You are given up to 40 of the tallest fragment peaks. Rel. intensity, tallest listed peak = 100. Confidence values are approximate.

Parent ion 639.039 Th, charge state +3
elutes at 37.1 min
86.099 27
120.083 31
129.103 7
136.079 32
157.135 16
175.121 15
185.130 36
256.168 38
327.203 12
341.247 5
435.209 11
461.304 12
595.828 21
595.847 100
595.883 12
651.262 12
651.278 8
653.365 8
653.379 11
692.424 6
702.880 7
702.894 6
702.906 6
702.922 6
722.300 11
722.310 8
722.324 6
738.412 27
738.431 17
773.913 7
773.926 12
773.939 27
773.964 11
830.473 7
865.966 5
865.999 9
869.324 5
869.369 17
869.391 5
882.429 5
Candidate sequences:
  IAALAAVDPGDVLPRPLAR | confident, 99%
Mods: none; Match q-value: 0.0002
Explained peaks: y1 +R (175.121); y8++ (461.304); y11++ +PGD (595.847); y12++ +D (653.365); y13++ +V (702.906); y14++ +A (738.412); y15++ +A (773.939); y16++ +L (830.473); y17++ +A (865.999); b2 +IA (185.130); b3 +A (256.168); y6-NH3 (692.424); a2 (157.135); AALA internal (327.203); immonium L/I (86.099)

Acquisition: Taxon: Streptomyces globisporus. Sample details: material: mycelium; setting: rhizosphere isolate of wild medicinal plants; medium: ISP-4 broth; time: 3 days growth; extract: intracellular proteins, tryptic digest. For digestion, trypsin was used. Instrument for these spectra: TripleTOF 5600.